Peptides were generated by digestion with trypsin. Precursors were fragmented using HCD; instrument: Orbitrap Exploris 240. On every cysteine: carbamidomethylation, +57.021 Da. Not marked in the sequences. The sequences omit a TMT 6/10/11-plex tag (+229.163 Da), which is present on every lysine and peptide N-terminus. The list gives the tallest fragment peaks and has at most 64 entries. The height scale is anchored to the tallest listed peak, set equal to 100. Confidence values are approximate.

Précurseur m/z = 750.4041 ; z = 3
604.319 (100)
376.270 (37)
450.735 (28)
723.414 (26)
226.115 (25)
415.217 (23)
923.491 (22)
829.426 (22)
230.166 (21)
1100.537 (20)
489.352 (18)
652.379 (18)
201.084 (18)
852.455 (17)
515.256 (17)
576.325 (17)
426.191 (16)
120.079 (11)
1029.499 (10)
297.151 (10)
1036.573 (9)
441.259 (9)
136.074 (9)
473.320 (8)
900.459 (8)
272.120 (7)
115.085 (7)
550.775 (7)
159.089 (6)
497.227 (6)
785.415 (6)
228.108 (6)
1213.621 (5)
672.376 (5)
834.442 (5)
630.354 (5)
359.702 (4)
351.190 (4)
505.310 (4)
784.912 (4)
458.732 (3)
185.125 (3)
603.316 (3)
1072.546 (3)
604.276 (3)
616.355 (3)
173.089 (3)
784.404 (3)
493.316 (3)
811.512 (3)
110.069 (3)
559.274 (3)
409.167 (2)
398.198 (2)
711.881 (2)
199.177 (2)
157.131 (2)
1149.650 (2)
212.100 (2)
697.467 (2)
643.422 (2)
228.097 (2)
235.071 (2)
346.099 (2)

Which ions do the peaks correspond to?
imm Y at 136.074, int AL-CO at 157.131, int AE-CO at 173.089, int AL at 185.125, int AE at 201.084, int PQ at 226.115, tag ion at 230.166, int AM(+31.99) at 235.071, int AEA at 272.120, int PQA at 297.151, y1+ at 376.270, int PQAE at 426.191, b3+ at 441.259, y2+ at 489.352, int PQAEA at 497.227, a4+ at 576.325, b4+ at 604.319, y3+ at 652.379, y4+ at 723.414, b6+ at 829.426, y5-H2O+ at 834.442, y5+ at 852.455, b7+ at 900.459, y6+ at 923.491, b8+ at 1029.499, y7+ at 1036.573, a9+ at 1072.546, b9+ at 1100.537, y8+ at 1149.650, b10+ at 1213.621

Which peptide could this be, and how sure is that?
GPGYPQAEALLAEAM(+31.99)LK
Match confidence: fairly high, 90%

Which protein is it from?
Endophilin-A1 (Sh3gl2, Q62420), residues 83 to 99.

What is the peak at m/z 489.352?
The peak at m/z 489.352 is assigned to y2+, which represents the last 2 residues (LK), charge 1+.